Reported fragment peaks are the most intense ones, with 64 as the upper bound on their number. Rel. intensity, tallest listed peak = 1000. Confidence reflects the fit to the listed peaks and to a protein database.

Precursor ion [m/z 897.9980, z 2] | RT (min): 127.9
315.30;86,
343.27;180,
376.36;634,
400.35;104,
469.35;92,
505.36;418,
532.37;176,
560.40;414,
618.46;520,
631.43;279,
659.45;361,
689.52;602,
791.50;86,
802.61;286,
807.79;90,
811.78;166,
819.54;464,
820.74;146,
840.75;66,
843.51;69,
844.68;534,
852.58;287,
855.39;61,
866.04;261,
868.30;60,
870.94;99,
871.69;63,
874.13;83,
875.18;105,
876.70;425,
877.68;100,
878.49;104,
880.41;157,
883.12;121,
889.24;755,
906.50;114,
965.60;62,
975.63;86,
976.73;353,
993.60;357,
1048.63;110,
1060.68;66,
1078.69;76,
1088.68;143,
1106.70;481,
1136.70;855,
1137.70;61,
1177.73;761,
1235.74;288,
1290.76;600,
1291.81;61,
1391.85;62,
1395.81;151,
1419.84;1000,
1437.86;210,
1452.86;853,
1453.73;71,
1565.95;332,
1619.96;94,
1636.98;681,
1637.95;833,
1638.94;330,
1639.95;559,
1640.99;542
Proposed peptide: (tmt)-LGC(cam)VC(cam)SSLALEK(tmt)
Match confidence: 99%
Modified residues: a TMT 6/10/11-plex tag on the N-terminus, carbamidomethylation on C3, carbamidomethylation on C5 and a TMT 6/10/11-plex tag on K12 | Formula: C71[13C]8H137N17[15N]2O23S2 | Mass error: +1.6 ppm | From protein: MAX gene-associated protein (MGA, Q8IWI9) | Residues: 1054-1065 | Precursor neutral mass: 1793.981 Da | Residues whose order the peaks leave open: none
Ions assigned:
* 1419.84 = b(11)
* 1136.70 = y(8)
* 1452.86 = y(11)
* 1177.73 = b(9)
* 889.24 = parent-H2O²⁺
* 376.36 = y(1)
* 689.52 = y(4)
* 1290.76 = b(10)
* 618.46 = y(3)
* 1106.70 = b(8)
* 819.54 = b(5)
* 505.36 = y(2)
* 560.40 = b(3)
* 659.45 = b(4)
* 993.60 = b(7)
* 976.73 = y(7)
* 1235.74 = y(9)
* 802.61 = y(5)
* 631.43 = a(4)
* 343.27 = b(1)
* 532.37 = a(3)
* 1395.81 = y(10)
* 1088.68 = b(8)-H2O
* 906.50 = b(6)
* 400.35 = b(2)
* 878.49 = a(6)
* 315.30 = a(1)
* 975.63 = b(7)-H2O
* 791.50 = a(5)
* 1078.69 = a(8)
* 1453.73 = y(11)+i
* 965.60 = a(7)
* 1391.85 = a(11)
* 1291.81 = b(10)+i
* 1137.70 = y(8)+i

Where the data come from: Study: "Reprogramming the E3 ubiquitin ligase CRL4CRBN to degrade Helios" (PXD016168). Organism: Homo sapiens. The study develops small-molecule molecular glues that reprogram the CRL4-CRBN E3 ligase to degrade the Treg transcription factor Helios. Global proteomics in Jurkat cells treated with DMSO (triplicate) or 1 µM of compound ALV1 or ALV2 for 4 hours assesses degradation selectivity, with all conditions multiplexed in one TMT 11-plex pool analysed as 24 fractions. Sample details: run type: fraction series; strain: Jurkat; material: cells; health: T-cell acute lymphoblastic leukemia cell line; time: 4 hours; tmt channels: vehicle (DMSO) x3, ALV1 1 µM, ALV2 1 µM; fraction: 18. The enzyme used for digestion was trypsin. Which instrument and fragmentation? Orbitrap Fusion Lumos and CID. Fragments were measured at unit resolution, so match them within 0.5 m/z.